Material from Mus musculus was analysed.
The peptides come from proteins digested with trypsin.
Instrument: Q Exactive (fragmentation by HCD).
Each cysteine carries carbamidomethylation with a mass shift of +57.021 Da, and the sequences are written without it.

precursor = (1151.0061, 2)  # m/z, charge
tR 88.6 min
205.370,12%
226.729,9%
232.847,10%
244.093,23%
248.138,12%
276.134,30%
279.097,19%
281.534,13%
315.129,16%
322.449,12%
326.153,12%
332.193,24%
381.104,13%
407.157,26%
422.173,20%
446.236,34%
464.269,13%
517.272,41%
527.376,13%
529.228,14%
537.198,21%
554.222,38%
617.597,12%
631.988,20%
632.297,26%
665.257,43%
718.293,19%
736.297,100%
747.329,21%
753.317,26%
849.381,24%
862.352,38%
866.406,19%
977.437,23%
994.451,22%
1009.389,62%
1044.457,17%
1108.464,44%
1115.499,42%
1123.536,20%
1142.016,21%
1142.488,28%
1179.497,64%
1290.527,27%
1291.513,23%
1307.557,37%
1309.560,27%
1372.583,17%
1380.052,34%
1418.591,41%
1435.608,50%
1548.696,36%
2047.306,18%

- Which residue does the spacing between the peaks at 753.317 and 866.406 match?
  Difference 113.089, in line with leucine or isoleucine (L/I) (residue mass 113.084).

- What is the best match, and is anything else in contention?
  QFYDQALQQAVM[Oxidation]DDDANNAK
Probability correct: 0.99

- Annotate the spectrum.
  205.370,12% [none]
226.729,9% [none]
232.847,10% [none]
244.093,23% [internal DQ]
248.138,12% [a2]
276.134,30% [b2]
279.097,19% [internal YD]
281.534,13% [none]
315.129,16% [internal DQA]
322.449,12% [none]
326.153,12% [none]
332.193,24% [y3]
381.104,13% [none]
407.157,26% [internal YDQ]
422.173,20% [b3-NH3]
446.236,34% [y4]
464.269,13% [none]
517.272,41% [y5]
527.376,13% [none]
529.228,14% [none]
537.198,21% [b4-NH3]
554.222,38% [b4]
617.597,12% [none]
631.988,20% [none]
632.297,26% [y6]
665.257,43% [b5-NH3]
718.293,19% [none]
736.297,100% [b6-NH3]
747.329,21% [y7]
753.317,26% [b6]
849.381,24% [b7-NH3]
862.352,38% [y8]
866.406,19% [b7]
977.437,23% [b8-NH3]
994.451,22% [b8]
1009.389,62% [y9]
1044.457,17% [y10-CH4SO]
1108.464,44% [y10]
1115.499,42% [y11-CH4SO]
1123.536,20% [none]
1142.016,21% [p-H2O^2+]
1142.488,28% [p-NH3^2+]
1179.497,64% [y11]
1290.527,27% [y12-NH3]
1291.513,23% [none]
1307.557,37% [y12]
1309.560,27% [none]
1372.583,17% [none]
1380.052,34% [none]
1418.591,41% [y13-NH3]
1435.608,50% [y13]
1548.696,36% [y14]
2047.306,18% [none]

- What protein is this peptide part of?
  CD81 antigen (Cd81, P35762), residues 125 to 144.